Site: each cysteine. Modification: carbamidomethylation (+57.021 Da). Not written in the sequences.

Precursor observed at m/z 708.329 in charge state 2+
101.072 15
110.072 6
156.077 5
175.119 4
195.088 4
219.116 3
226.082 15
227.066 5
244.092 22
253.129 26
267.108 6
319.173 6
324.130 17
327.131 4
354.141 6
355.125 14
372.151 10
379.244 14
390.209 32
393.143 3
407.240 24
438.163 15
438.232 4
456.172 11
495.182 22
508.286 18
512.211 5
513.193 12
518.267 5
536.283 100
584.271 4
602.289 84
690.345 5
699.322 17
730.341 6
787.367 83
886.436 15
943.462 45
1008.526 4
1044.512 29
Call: QDQTGVGQPDASGR, probability 0.99
Modifications: none; Chemical formula: C55H90N20O24; Calculated monoisotopic mass: 1414.6437 Da; Explained intensity: 61%; Backbone bonds with an ion: 10 of 13; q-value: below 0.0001; Protein: Putative zinc-finger domain-containing protein (MXAN_6758, Q1CXJ8); Measured neutral mass: 1414.643 Da; Order not shown by the fragments: Q1-D2, P9-D10, S12-G13
What each peak is:
101.072 → a1
175.119 → y1
226.082 → b2-H2O
227.066 → b2-NH3
244.092 → b2
319.173 → y3
354.141 → b3-H2O
355.125 → b3-NH3
372.151 → b3
390.209 → y4
456.172 → b4-NH3
512.211 → b5-H2O
513.193 → b5-NH3
584.271 → y6-H2O
602.289 → y6
699.322 → precursor-H2O^2
730.341 → y7
787.367 → y8
886.436 → y9
943.462 → y10
1044.512 → y11

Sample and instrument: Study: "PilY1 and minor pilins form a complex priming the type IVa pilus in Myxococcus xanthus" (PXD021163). This sample is of Myxococcus xanthus DK 1622 origin. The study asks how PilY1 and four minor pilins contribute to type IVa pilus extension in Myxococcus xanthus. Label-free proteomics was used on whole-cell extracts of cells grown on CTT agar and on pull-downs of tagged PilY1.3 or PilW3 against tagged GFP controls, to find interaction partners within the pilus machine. Experimental condition: strain: DK1622 derivative. Proteolytic enzyme: trypsin. Mass spectrometer: Q Exactive.